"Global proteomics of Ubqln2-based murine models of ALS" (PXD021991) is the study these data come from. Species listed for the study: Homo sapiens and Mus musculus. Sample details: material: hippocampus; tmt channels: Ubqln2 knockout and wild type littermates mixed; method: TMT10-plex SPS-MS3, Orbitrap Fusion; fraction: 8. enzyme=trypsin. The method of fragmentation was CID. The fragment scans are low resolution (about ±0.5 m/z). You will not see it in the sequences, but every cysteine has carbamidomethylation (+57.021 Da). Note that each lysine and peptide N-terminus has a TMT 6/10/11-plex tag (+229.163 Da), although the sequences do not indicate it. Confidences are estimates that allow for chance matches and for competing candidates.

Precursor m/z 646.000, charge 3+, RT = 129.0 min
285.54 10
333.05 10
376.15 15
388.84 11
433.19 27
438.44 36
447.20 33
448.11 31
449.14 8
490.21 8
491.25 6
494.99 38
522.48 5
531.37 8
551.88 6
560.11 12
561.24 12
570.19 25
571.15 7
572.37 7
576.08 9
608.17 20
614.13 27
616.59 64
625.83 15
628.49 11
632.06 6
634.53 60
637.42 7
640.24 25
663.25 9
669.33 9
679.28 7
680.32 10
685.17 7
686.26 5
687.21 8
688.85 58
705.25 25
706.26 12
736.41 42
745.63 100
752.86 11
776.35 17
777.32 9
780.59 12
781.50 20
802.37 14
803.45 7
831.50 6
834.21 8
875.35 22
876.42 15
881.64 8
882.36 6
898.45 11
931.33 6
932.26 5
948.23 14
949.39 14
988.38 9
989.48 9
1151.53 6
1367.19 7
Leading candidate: NMGMIVINEGSLDGTR (confidence 0.99)
Modified residues: only the fixed ones; Molecular formula: C77[13C]4H139N22[15N]O27S2; Bonds covered: 10 of 15; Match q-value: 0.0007; Precursor neutral mass: 1934.978 Da; Order taken from the database: N1-M4, G10-S11, G14-T15
Labelled peaks: y3 333.05, b5++ 388.84, b6++ 438.44, a2 447.20, y4 448.11, y4 13C 449.14, b7++ 494.99, y10++ 531.37, b8++ 551.88, y5 561.24, b9++ 616.59, y12-H2O++ 628.49, y12++ 637.42, p-H2O+++ 640.24, b4 663.25, b11-H2O++ 679.28, y7-H2O 687.21, y7 705.25, y7 13C 706.26, b5 776.35, b5 13C 777.32, b13++ 802.37, y8 834.21, b6 875.35, b6 13C 876.42, b15++ 881.64, y9-NH3 931.33, y9 948.23, b7 988.38